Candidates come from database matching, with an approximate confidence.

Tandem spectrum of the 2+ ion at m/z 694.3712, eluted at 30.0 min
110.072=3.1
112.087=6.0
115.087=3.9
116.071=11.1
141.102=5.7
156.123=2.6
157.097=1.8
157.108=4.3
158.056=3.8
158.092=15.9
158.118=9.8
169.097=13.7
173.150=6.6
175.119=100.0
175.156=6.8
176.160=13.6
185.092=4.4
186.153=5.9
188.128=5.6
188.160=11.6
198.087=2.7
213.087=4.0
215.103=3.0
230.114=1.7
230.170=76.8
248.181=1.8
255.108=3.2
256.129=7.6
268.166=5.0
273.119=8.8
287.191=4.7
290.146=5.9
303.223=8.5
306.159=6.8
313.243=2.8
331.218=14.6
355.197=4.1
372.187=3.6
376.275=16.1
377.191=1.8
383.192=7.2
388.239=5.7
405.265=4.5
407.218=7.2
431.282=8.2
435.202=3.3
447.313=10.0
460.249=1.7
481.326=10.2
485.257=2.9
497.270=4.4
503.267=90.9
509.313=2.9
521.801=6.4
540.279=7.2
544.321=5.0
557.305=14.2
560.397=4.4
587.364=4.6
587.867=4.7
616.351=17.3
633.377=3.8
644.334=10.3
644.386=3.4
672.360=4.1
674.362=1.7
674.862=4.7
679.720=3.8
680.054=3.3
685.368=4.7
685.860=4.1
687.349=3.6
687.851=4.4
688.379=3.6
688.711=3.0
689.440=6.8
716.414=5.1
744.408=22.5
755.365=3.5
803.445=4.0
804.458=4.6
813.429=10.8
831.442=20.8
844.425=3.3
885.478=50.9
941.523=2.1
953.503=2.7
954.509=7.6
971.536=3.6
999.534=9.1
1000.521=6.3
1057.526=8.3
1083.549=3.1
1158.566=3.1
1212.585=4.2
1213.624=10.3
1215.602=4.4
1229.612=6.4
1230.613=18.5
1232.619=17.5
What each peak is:
m/z 175.119: y1
m/z 290.146: y2
m/z 460.249: y4
m/z 557.305: y5
m/z 644.334: y6
m/z 885.478: y8
m/z 1057.526: y10
m/z 331.218: b1
m/z 388.239: b2
m/z 503.267: b3
m/z 616.351: b4
m/z 744.408: b5
m/z 831.442: b6
m/z 999.534: b8
m/z 1213.624: b10
m/z 157.108: y1-H2O
m/z 158.092: y1-NH3
m/z 273.119: y2-NH3
m/z 372.187: y3-NH3
m/z 540.279: y5-NH3
m/z 755.365: y7-NH3
m/z 485.257: b3-H2O
m/z 813.429: b6-H2O
m/z 303.223: a1
m/z 716.414: a5
m/z 803.445: a6
m/z 971.536: a8
m/z 685.368: prec-H2O^2
m/z 685.860: prec-NH3^2
m/z 141.102: int PA-CO
m/z 157.097: int SP-CO
m/z 169.097: int PA
m/z 185.092: int SP
m/z 215.103: int VD
m/z 256.129: int SPA
m/z 268.166: int PAV
m/z 355.197: int SPAV
m/z 383.192: int PAVD
m/z 112.087: Imm-R-NH3
m/z 230.170: tag ion
Leading candidate: [TMT6plex]-TGDLQSPAVDR, probability 0.99
Calculated mass: 1386.7306 Da
Precursor error: -2.0 ppm
Intensity explained: 64%
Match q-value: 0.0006
Source protein: Myosin XVIIIb (Myo18b, E9PV66)
Residues: 337-347
Taxon: Mus musculus
Precursor neutral mass: 1386.728 Da

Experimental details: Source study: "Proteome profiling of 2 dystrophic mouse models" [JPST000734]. This sample is of Mus musculus origin. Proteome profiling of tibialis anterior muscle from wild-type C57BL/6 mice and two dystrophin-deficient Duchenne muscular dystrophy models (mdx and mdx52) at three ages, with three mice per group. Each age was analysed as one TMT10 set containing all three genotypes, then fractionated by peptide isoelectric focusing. Conditions of this sample: strain: C57BL/6 background; material: tibialis anterior muscle; health: mixed: healthy and Duchenne muscular dystrophy models; time: 16 weeks of age; multiplexed genotypes: wild type, mdx, mdx52 (3 mice each); fraction: IEF fraction 24. Proteins were proteolysed with trypsin. The instrument in this experiment was Q Exactive; ions were fragmented by HCD.